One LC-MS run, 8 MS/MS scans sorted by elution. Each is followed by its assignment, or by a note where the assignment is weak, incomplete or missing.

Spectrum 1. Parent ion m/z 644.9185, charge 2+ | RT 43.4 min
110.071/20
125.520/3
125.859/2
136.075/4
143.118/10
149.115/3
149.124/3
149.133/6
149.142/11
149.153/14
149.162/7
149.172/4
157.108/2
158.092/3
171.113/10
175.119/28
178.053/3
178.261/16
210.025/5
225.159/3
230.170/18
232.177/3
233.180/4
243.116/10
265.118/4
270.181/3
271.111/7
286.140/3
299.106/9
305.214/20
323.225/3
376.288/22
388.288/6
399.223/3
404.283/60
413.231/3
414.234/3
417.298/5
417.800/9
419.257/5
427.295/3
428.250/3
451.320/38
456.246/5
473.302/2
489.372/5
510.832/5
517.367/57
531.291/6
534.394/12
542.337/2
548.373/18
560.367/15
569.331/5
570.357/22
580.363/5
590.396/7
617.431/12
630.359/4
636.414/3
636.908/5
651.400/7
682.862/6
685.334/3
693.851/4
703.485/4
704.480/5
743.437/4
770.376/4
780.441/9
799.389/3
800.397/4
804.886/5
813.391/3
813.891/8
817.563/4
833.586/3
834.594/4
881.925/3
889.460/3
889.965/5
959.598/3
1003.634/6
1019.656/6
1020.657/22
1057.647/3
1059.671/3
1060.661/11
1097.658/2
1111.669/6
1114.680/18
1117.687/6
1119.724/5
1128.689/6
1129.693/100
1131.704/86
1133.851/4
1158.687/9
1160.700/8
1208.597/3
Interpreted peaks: y(1) +R (175.119), y(4) +IIK(tmtpro) (833.586), y(4)++ (417.298), y(6) +GE (1019.656), b(2) +GL (171.113), b(3) +V (270.181), b(5) +GE (456.246), b(6) +I (569.331), y(1)-H2O (157.108), y(1)-NH3 (158.092), y(2)-NH3 (590.396), y(3)-NH3 (703.485), y(5)-NH3++ (473.302), a(2) (143.118), a(5) (428.250), cleaved tag (305.214)
Candidate sequences:
  GLVGEIIK(tmtpro)R (unlikely)

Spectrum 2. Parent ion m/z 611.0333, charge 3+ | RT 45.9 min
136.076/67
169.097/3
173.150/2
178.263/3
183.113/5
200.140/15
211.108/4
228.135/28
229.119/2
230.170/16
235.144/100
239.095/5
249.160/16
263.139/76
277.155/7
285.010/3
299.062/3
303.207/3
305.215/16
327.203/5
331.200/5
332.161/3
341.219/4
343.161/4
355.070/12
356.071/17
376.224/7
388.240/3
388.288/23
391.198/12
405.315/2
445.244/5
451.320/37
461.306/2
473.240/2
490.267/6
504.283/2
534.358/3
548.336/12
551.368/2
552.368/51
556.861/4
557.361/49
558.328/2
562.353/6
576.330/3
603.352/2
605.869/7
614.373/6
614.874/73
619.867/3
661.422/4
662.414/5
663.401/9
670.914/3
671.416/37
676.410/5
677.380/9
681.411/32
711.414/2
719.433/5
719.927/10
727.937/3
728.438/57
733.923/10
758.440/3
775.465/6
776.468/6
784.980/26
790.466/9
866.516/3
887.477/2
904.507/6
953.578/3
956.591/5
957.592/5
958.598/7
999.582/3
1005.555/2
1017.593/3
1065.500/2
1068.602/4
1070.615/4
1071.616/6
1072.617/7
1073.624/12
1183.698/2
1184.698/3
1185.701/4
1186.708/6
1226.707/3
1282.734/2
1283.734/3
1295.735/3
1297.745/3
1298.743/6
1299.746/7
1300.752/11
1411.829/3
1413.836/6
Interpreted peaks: y(1) +K(tmtpro) (451.320), y(2) +T (552.368), y(3) +E (681.411), y(4)++ +K(tmtpro) (557.361), y(5)++ +D (614.874), y(6)++ +L (671.416), y(7)++ +N (728.438), y(8)++ +I (784.980), y(9)++ +Y (866.516), b(2) +VY (263.139), b(3) +I (376.224), b(4) +N (490.267), b(5) +L (603.352), y(2)-H2O (534.358), y(3)-H2O (663.401), y(5)-H2O++ (605.869), y(6)-H2O++ (662.414), y(7)-H2O++ (719.433), y(7)-NH3++ (719.927), y(8)-NH3++ (776.468), b(4)-NH3 (473.240), a(2) (235.144), int(IN-CO) (200.140), int(IN) (228.135), int(LD) (229.119), int(YI-CO) (249.160), int(YI) (277.155), int(INL) (341.219), int(NLD) (343.161), int(YIN) (391.198), int(YINL) (504.283), int(DK(tmtpro)) (548.336), int(K(tmtpro)E) (562.353), int(LDK(tmtpro)) (661.422), int(DK(tmtpro)E) (677.380), int(NLDK(tmtpro)) (775.465), int(LDK(tmtpro)E) (790.466), immonium Y (136.076), cleaved tag (305.215)
Candidate sequences:
  VYINLDK(tmtpro)ETK(tmtpro) (confident)
Modifications: a TMTpro tag on K7 and a TMTpro tag on K10
Calculated monoisotopic mass: 1830.0748 Da
Intensity explained: 73%
Bonds covered: 9 of 9

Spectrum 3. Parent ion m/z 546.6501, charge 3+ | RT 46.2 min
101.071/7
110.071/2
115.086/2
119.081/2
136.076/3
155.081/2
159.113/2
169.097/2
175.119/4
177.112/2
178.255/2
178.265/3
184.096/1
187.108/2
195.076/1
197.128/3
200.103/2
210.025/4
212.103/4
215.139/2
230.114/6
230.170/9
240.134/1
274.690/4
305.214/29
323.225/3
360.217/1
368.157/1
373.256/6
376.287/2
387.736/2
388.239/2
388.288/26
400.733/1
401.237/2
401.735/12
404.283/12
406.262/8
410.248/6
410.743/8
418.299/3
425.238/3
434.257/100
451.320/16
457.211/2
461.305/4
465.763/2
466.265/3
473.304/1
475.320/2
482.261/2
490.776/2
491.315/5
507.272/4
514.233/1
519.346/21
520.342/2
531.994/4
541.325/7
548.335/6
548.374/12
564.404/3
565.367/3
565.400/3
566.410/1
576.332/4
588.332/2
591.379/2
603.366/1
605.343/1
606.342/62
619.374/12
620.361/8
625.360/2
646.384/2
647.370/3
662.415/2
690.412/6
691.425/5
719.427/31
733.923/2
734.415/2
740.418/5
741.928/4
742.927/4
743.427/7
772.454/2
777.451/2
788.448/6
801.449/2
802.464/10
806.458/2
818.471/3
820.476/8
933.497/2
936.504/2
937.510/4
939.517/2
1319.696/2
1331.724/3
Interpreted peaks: y(1) +K(tmtpro) (451.320), y(2) +N(-nh3) (548.335), y(3) +A (619.374), y(4) +A (690.412), y(5) +Q (818.471), b(1) +(tmtpro)-V (404.283), b(2) +S (491.315), b(3) +D (606.342), b(4) +L (719.427), b(5) +T (820.476), y(5)-NH3 (801.449), b(2)-H2O (473.304), b(3)-H2O (588.332), b(5)-H2O (802.464), a(1) (376.287), int(QAAN(-nh3)) (368.157), immonium Q (101.071), cleaved tag (305.214)
Candidate sequences:
  (tmtpro)-VSDLTQAAN(-nh3)K(tmtpro) (likely)

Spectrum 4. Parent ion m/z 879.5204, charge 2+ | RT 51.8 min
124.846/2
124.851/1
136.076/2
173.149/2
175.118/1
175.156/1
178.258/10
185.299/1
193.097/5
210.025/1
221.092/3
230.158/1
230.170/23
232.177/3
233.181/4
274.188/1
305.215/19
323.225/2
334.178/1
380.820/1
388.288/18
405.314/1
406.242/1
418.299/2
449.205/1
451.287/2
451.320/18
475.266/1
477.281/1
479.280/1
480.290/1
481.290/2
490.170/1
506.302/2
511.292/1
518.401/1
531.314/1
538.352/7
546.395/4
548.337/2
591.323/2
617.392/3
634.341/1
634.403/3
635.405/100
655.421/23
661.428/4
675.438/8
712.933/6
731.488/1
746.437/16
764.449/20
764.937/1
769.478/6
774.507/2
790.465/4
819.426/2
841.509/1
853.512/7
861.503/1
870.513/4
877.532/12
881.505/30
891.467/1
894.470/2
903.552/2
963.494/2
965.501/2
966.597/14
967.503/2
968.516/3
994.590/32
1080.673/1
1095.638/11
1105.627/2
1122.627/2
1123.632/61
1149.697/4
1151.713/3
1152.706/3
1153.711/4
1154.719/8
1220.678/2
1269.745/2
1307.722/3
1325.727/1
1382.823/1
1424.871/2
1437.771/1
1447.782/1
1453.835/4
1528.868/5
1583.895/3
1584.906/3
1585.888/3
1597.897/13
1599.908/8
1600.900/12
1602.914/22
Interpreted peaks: y(1) +K(tmtpro) (451.320), y(2) +S (538.352), y(3) +P (635.405), y(4) +E (764.449), y(5) +L (877.532), y(6)++ +K(tmtpro) (655.421), y(7) +D (1424.871), y(7)++ (712.933), y(8)++ +L (769.478), b(2) +GY (221.092), b(3) +L (334.178), b(4) +D (449.205), b(5) +K(tmtpro) (881.505), b(6) +L (994.590), b(7) +E (1123.632), b(8) +P (1220.678), b(9) +S (1307.722), y(3)-H2O (617.392), y(4)-H2O (746.437), b(7)-H2O (1105.627), a(2) (193.097), a(5) (853.512), a(6) (966.597), a(7) (1095.638), p-H2O++ (870.513), int(K(tmtpro)L-CO) (518.401), int(K(tmtpro)L) (546.395), int(DK(tmtpro)) (548.337), int(K(tmtpro)LE) (675.438), int(LDK(tmtpro)L) (774.507), int(DK(tmtpro)LE) (790.465), immonium Y (136.076), cleaved tag (305.215)
Candidate sequences:
  GYLDK(tmtpro)LEPSK(tmtpro) (confident)
Modifications: a TMTpro tag on K5 and a TMTpro tag on K10
Calculated monoisotopic mass: 1757.0220 Da
Intensity explained: 65%
Bonds covered: 8 of 9

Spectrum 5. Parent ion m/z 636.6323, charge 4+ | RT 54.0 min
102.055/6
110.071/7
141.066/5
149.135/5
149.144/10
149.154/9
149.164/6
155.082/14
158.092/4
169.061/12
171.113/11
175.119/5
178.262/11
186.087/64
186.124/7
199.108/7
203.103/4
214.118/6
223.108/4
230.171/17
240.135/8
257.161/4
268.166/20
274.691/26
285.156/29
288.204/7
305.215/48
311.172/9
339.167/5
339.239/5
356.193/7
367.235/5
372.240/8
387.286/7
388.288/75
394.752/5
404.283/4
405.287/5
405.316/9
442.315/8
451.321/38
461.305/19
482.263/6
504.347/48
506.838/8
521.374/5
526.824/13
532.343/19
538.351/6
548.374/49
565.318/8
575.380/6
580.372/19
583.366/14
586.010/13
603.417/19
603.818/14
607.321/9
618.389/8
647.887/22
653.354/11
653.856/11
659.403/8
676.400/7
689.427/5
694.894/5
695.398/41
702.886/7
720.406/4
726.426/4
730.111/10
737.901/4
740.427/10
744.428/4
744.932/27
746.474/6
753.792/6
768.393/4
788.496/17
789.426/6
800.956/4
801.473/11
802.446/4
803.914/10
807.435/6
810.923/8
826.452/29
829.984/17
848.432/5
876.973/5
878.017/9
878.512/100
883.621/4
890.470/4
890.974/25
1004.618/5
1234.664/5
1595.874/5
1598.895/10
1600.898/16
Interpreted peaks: y(1) +K(tmtpro) (451.321), y(2) +K(tmtpro) (883.621), y(2)++ (442.315), y(3)++ +E (506.838), y(4)++ +F (580.372), y(6)++ +DD (695.398), y(7)++ +V (744.932), y(8)++ +L (801.473), y(9)++ +G (829.984), y(10)++ +P (878.512), y(10)+++ (586.010), y(11)+++ +K(tmtpro) (730.111), y(12)+++ +A (753.792), b(2) +AN (186.087), b(3) +V (285.156), b(4) +A (356.193), b(5) +K(tmtpro) (788.496), b(5)++ (394.752), b(2)-NH3 (169.061), b(4)-NH3 (339.167), a(2) (158.092), a(3) (257.161), int(PGL) (268.166), int(PGLV) (367.235), int(PGLVD) (482.263), int(VAK(tmtpro)) (603.417), immonium E (102.055), cleaved tag (305.215)
Candidate sequences:
  ANVAK(tmtpro)PGLVDDFEK(tmtpro)K(tmtpro) (confident)
Modifications: a TMTpro tag on K5, a TMTpro tag on K14 and a TMTpro tag on K15
Calculated monoisotopic mass: 2542.4941 Da
Intensity explained: 42%
Bonds covered: 12 of 14

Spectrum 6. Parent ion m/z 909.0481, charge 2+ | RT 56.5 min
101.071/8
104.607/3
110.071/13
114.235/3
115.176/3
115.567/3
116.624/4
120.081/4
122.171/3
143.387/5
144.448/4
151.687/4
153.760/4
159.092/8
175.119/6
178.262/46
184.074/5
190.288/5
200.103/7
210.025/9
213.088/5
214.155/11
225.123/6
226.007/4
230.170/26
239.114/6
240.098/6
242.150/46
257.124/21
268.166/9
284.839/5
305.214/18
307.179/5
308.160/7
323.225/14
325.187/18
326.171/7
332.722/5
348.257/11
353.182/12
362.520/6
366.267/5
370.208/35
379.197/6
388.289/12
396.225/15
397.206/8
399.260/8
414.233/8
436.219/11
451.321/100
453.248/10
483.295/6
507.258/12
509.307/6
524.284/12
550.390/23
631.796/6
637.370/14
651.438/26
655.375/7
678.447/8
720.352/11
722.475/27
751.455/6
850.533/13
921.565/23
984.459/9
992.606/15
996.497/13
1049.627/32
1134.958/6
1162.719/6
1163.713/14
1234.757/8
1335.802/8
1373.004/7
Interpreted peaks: y(1) +K(tmtpro) (451.321), y(2) +V (550.390), y(3) +T (651.438), y(4) +A (722.475), y(5) +Q (850.533), y(6) +A (921.565), y(7) +A (992.606), y(8) +G (1049.627), y(9) +L (1162.719), b(2) +IQ (242.150), b(3) +Q (370.208), b(4) +L (483.295), b(6) +TA (655.375), b(2)-NH3 (225.123), b(3)-NH3 (353.182), b(6)-H2O (637.370), a(2) (214.155), int(AQ) (200.103), int(QQ) (257.124), int(LTAL) (399.260), int(QLTA) (414.233), immonium Q (101.071), cleaved tag (305.214)
Candidate sequences:
  IQQLTALGAAQATVK(tmtpro) (confident)
Modifications: a TMTpro tag on K15
Calculated monoisotopic mass: 1816.0743 Da
Intensity explained: 51%
Bonds covered: 12 of 14

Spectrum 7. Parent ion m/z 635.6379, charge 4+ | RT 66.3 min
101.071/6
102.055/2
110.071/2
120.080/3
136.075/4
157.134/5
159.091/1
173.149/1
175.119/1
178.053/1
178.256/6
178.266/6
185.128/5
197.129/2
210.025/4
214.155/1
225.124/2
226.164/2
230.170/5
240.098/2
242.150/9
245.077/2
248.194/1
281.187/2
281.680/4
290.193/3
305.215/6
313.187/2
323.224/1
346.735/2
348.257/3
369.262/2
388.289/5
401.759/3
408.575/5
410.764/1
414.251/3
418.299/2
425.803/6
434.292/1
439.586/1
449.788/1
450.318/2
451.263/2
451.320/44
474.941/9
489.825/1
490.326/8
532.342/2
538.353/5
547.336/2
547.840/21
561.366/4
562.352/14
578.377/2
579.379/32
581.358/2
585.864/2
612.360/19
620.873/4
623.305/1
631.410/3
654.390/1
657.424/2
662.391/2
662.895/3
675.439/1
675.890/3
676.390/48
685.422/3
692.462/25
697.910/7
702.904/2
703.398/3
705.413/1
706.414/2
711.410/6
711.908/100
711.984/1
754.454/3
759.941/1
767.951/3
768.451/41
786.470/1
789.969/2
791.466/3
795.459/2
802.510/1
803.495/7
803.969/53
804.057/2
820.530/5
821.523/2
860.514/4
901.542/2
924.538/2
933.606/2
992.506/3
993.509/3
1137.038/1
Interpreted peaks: y(1) +K(tmtpro) (451.320), y(1)++ (226.164), y(2) +Q (579.379), y(2)++ (290.193), y(3) +L (692.462), y(3)++ (346.735), y(4)++ +Q (410.764), y(5) +L (933.606), b(1)++ +(tmtpro)-K(tmtpro) (369.262), b(2)++ +I (425.803), b(3)++ +E (490.326), b(4)++ +D (547.840), b(5)++ +E (612.360), b(6)++ +Q (676.390), b(7)++ +A (711.908), b(8)++ +L (768.451), b(9)++ +A (803.969), b(10)++ +L (860.514), b(11)++ +Q (924.538), y(1)-NH3 (434.292), y(2)-H2O (561.366), y(2)-NH3 (562.352), y(2)-NH3++ (281.680), y(3)-NH3 (675.439), y(4)-H2O (802.510), y(4)-NH3 (803.495), b(7)-H2O++ (702.904), b(7)-NH3++ (703.398), b(8)-NH3++ (759.941), b(9)-NH3++ (795.459), int(AL-CO) (157.134), int(AL) (185.128), int(LQ-CO) (214.155), int(LQ) (242.150), int(ED) (245.077), int(QAL) (313.187), immonium Q (101.071), immonium E (102.055), cleaved tag (305.215)
Candidate sequences:
  (tmtpro)-K(tmtpro)IEDEQALALQLQK(tmtpro) (confident)
Modifications: a TMTpro tag on the N-terminus, a TMTpro tag on K1 and a TMTpro tag on K14
Calculated monoisotopic mass: 2538.5203 Da
Intensity explained: 75%
Bonds covered: 13 of 13
Specificity: one end was not made by the enzyme

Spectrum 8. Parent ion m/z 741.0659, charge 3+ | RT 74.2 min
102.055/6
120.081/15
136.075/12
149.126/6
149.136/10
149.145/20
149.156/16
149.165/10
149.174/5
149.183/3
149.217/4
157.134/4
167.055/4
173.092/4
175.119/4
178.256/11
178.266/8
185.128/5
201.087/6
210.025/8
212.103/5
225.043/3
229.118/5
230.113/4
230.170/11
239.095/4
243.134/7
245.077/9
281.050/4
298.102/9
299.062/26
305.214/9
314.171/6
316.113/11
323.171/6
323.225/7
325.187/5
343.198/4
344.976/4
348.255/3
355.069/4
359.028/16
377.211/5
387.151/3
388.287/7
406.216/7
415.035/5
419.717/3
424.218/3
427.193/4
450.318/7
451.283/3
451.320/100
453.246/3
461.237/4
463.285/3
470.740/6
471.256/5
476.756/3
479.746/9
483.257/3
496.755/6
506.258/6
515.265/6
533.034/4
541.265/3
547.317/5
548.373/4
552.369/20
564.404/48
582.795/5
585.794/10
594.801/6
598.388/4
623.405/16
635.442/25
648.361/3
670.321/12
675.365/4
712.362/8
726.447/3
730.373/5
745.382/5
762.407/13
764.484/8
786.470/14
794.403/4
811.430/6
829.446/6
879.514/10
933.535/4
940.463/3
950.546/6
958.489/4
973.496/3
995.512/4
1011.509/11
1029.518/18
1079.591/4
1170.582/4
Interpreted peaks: y(1) +K(tmtpro) (451.320), y(2) +I (564.404), y(3) +A (635.442), y(4) +E (764.484), y(5) +D (879.514), y(6) +A (950.546), y(7) +E (1079.591), b(2) +QT (230.113), b(3) +L (343.198), b(4) +Q (471.256), b(7) +SAT (730.373), b(8) +V (829.446), b(9) +E (958.489), b(10) +A (1029.518), b(2)-H2O (212.103), b(3)-H2O (325.187), b(4)-H2O (453.246), b(5)-NH3 (541.265), b(7)-H2O (712.362), b(8)-H2O (811.430), b(10)-H2O (1011.509), int(EAD-H2O) (298.102), int(EAI) (314.171), int(EAD) (316.113), int(ADEA) (387.151), immonium E (102.055), cleaved tag (305.214)
Candidate sequences:
  QTLQSATVEAIEADEAIK(tmtpro) (confident)
Modifications: a TMTpro tag on K18
Calculated monoisotopic mass: 2220.1810 Da
Intensity explained: 40%
Bonds covered: 14 of 17

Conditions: The sample under study is from Mus musculus. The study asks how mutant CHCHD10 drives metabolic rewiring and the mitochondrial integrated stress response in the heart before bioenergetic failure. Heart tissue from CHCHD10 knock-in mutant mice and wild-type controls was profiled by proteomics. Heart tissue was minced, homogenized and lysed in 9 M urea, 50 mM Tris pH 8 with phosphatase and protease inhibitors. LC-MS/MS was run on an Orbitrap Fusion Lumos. Recorded for this sample: material: heart. The protease used was trypsin. Mass spectrometer Orbitrap Fusion Lumos, fragmentation HCD.